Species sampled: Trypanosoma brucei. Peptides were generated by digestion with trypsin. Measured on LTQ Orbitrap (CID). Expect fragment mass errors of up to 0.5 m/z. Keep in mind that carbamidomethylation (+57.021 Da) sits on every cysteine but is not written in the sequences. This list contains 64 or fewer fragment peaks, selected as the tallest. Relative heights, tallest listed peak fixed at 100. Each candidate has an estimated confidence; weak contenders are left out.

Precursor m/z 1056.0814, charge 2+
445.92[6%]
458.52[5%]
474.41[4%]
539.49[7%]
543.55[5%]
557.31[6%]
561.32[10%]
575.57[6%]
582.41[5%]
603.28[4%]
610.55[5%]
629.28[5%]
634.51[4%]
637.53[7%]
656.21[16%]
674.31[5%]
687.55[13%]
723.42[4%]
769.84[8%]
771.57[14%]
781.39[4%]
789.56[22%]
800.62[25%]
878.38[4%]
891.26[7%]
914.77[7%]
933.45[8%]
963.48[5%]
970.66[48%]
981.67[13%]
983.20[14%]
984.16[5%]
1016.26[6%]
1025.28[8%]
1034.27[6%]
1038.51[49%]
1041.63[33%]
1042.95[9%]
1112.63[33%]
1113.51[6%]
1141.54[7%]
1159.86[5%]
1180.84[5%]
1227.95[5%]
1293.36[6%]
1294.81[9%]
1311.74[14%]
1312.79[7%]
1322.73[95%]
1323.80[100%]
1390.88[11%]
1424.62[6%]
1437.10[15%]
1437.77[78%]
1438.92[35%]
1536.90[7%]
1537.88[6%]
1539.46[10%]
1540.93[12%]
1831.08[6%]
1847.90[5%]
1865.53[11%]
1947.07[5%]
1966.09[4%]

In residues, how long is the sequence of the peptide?
The peptide is 21 residues long.

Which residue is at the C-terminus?
Lysine (K)

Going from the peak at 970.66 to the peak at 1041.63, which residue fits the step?
Peak-to-peak difference 70.97; matches alanine (A), residue mass 71.04.

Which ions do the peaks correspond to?
458.52 is y(4), 687.55 is y(6), 800.62 is y(7), 970.66 is y(9), 1041.63 is y(10), 1112.63 is y(11), 1322.73 is y(13), 1437.77 is y(14), 1536.90 is y(15), 474.41 is b(5), 674.31 is b(7), 789.56 is b(8), 1141.54 is b(12), 1311.74 is b(14), 1424.62 is b(15), 557.31 is b(6)-H2O, 656.21 is b(7)-H2O, 771.57 is b(8)-H2O, 981.67 is b(10)-H2O, 1847.90 is b(19)-H2O, 1947.07 is b(20)-H2O, 1113.51 is y(11) 13C, 1312.79 is b(14) 13C, 1438.92 is y(14) 13C, 1537.88 is y(15) 13C

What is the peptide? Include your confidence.
LDTGSTVDPLAAGILDNVLVK
Confidence in the match: 99%

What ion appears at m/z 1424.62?
m/z 1424.62 is identified as b(15), representing the first 15 residues (LDTGSTVDPLAAGIL), charge 1+.

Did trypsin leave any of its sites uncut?
Missed cleavages: none.

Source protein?
T-complex protein 1, zeta subunit, putative (Tb11.02.0750, Q386I7), residues 490 to 510.

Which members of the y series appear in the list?
y4, y6, y7, y9, y10, y11, y13, y14 and y15.